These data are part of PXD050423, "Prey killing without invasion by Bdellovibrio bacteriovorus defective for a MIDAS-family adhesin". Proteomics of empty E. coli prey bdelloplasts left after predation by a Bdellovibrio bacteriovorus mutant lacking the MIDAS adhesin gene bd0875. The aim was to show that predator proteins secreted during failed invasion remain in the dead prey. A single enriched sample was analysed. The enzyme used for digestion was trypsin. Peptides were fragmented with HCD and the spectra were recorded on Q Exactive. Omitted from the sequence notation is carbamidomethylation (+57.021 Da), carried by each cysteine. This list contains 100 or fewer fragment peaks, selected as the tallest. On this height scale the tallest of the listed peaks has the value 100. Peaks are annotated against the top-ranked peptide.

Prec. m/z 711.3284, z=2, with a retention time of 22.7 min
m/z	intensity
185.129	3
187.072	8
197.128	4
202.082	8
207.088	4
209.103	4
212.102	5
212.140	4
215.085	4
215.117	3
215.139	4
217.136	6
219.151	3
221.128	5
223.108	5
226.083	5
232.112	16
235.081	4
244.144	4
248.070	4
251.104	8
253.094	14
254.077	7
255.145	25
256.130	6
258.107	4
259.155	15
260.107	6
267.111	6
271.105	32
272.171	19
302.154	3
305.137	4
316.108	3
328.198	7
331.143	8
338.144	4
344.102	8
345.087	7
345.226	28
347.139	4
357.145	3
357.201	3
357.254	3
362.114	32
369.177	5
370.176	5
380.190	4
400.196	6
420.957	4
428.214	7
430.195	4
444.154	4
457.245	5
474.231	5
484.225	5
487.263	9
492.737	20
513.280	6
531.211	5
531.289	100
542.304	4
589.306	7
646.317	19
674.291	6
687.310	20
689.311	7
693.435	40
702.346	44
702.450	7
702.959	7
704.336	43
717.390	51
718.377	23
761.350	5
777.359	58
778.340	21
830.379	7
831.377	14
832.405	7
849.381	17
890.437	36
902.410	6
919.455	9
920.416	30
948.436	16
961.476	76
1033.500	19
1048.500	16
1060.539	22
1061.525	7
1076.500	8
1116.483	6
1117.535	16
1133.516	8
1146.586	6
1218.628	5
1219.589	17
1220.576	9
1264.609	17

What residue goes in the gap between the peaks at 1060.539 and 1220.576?
Peak-to-peak difference 160.037; matches cysteine (C) with carbamidomethylation, residue mass 160.031.

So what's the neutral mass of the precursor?
With 1.00728 as the proton mass, (m/z − 1.00728) × 2 = 1420.642 Da.

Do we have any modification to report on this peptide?
No modification to report.

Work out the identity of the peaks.
mz,ion
531.289,y5
961.476,y9
777.359,y7
890.437,y8
362.114,b3
255.145,y2-NH3
1060.539,y10
646.317,y6
272.171,y2
1220.576,y11
331.143,internal CVA
202.082,b2
344.102,b3-H2O
345.087,b3-NH3
513.280,y5-H2O
457.245,y4-NH3
347.139,internal SCV
444.154,b4-NH3

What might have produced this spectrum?
NSCVAIMDGTTPR 0.99

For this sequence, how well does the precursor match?
From the calculated m/z, 711.3292, an error of -1.2 ppm follows.

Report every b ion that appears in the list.
b2 and b3.